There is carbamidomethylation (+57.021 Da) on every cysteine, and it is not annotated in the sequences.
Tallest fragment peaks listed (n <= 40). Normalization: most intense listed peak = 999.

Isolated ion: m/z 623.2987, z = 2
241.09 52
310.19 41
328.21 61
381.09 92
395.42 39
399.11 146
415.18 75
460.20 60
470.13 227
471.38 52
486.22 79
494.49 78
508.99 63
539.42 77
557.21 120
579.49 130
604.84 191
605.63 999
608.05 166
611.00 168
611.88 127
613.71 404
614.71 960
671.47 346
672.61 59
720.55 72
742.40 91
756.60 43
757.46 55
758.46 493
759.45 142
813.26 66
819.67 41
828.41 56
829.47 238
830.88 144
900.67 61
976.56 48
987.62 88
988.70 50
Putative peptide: EESAASGGAAYTK(+4)
Assignment confidence: near certain, 99%
Not ruled out: none close
Modified residues: a SILAC label on K13 | Molecular formula: C51H76[2H]4N14O22 | Error: +0.5 ppm | Backbone bonds with an ion: 7 of 12 | Observed mass: 1244.583 Da
Interpreted peaks:
- 241.09: b2-H2O
- 328.21: b3-H2O
- 399.11: b4-H2O
- 415.18: y3
- 460.20: a5
- 470.13: b5-H2O
- 486.22: y4
- 494.49: y11++
- 539.42: y5-H2O
- 557.21: y5 or b6-H2O
- 614.71: prec-H2O++
- 671.47: y7
- 672.61: y7 M+1
- 742.40: b9-H2O
- 758.46: y8
- 759.45: y8 M+1
- 813.26: b10-H2O
- 829.47: y9
- 900.67: y10
- 976.56: b11-H2O
- 987.62: y11
- 988.70: y11 M+1

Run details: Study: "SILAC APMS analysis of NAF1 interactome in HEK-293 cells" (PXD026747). Organism: Homo sapiens. Digested with trypsin. Instrument of acquisition: LTQ Orbitrap Elite. Low-resolution MS/MS; allow 0.5 m/z on fragment masses.